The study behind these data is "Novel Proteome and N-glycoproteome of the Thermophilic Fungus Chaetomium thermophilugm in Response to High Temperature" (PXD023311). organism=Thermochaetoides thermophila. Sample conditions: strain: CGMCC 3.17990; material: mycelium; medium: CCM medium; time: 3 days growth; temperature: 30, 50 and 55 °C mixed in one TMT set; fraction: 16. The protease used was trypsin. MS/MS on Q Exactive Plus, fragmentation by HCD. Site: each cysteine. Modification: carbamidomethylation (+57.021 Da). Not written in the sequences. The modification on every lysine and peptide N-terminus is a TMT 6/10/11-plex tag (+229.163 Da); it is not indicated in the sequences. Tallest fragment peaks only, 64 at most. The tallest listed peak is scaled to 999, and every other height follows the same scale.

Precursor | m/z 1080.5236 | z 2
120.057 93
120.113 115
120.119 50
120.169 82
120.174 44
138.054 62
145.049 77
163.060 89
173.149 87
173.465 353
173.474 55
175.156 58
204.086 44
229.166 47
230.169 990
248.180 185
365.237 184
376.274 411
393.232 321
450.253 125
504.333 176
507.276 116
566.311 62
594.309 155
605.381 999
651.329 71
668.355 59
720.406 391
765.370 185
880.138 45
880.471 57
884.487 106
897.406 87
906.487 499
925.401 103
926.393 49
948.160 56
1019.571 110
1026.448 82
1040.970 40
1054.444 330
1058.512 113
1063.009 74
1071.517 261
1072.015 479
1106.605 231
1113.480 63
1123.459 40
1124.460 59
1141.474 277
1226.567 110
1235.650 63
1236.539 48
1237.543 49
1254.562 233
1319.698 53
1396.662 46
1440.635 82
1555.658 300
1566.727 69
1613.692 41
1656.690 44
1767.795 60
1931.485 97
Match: YGGSGNCESIWDTQK, probability 0.99
PTMs: only the fixed ones; Monoisotopic mass: 2159.0359 Da; Cleavages seen: 14 of 14; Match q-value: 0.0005; Measured neutral mass: 2159.033 Da; Order not shown by the fragments: none
Peak assignments:
- y3, 605.381
- tag ion, 230.169
- y5, 906.487
- prec-NH3++, 1072.015
- y1, 376.274
- y4, 720.406
- b8, 1054.444
- b1, 393.232
- b12, 1555.658
- b9, 1141.474
- prec-H2O++, 1071.517
- b10, 1254.562
- y7, 1106.605
- b6, 765.370
- a1, 365.237
- y2, 504.333
- b4, 594.309
- b2, 450.253
- b3, 507.276
- y6, 1019.571
- a10, 1226.567
- b7, 925.401
- a7, 897.406
- b11, 1440.635
- a8, 1026.448
- b5, 651.329
- y11, 1566.727
- y8, 1235.650
- a9, 1113.480
- a4, 566.311
- y14, 1767.795
- b9-NH3, 1124.460
- b10-NH3, 1237.543
- b10-H2O, 1236.539
- b9-H2O, 1123.459